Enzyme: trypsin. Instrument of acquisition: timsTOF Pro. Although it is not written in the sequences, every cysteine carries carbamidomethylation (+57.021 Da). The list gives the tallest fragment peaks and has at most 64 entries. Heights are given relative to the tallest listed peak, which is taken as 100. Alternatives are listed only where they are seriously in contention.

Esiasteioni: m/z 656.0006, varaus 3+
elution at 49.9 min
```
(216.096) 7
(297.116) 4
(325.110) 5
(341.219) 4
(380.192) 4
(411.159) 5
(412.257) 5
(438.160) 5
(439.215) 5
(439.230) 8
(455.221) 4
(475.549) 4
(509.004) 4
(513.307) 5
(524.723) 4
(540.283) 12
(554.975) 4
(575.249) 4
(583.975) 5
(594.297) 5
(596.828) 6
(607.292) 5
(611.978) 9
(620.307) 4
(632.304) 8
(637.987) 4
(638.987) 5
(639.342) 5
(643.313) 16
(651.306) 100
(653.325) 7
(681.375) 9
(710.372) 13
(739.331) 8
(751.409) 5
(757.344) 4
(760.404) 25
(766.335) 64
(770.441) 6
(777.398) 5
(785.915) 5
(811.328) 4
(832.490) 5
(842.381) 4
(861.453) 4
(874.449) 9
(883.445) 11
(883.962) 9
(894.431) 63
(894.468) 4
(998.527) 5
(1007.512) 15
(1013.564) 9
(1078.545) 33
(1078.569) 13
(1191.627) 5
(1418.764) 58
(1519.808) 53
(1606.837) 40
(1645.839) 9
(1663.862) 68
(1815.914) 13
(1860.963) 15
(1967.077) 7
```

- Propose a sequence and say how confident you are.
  {"GGSTGSTGGLLAIKDPDTYR": "confident, 99%"}

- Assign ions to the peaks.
  internal TGG: 216.096
internal GGLL: 341.219
y3: 439.230
y5: 651.306
y12 2+: 681.375
y14-H2O 2+: 751.409
b10-H2O: 757.344
y14 2+: 760.404
y6: 766.335
y17-NH3 2+: 874.449
y7: 894.431
y8: 1007.512
y9: 1078.545
y10: 1191.627
y13: 1418.764
y14: 1519.808
y15: 1606.837
y16-H2O: 1645.839
y16: 1663.862